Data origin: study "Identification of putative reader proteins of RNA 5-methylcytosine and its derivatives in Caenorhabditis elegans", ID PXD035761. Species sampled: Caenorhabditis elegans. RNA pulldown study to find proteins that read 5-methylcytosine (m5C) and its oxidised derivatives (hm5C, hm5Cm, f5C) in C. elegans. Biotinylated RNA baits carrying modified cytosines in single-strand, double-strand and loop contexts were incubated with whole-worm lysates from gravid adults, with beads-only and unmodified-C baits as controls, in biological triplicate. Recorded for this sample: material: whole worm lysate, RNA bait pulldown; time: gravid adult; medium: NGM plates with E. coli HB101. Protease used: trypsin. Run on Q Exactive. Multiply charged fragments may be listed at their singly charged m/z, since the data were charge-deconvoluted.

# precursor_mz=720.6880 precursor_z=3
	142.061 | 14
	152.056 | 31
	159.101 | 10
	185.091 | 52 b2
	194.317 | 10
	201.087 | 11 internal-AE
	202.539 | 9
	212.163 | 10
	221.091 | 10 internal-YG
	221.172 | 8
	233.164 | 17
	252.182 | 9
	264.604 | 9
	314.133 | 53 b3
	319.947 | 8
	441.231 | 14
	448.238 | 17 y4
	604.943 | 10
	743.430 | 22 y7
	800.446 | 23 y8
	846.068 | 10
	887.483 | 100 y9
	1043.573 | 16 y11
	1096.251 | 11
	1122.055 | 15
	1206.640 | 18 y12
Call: [Acetyl]-AAESSYGFVYGVSGPVVTAEK, fairly high
Molecular formula: C98H146N22O33; Monoisotopic mass: 2159.0423 Da; Precursor error: -0.0 ppm; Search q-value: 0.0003; Protein: V-type proton ATPase catalytic subunit A (vha-13, Q9XW92); Position in protein: 2-22; Protein's organism: Caenorhabditis elegans; Residues whose order the peaks leave open: A1-A2, S4-V9, G11-V12, P15-V17, T18-K21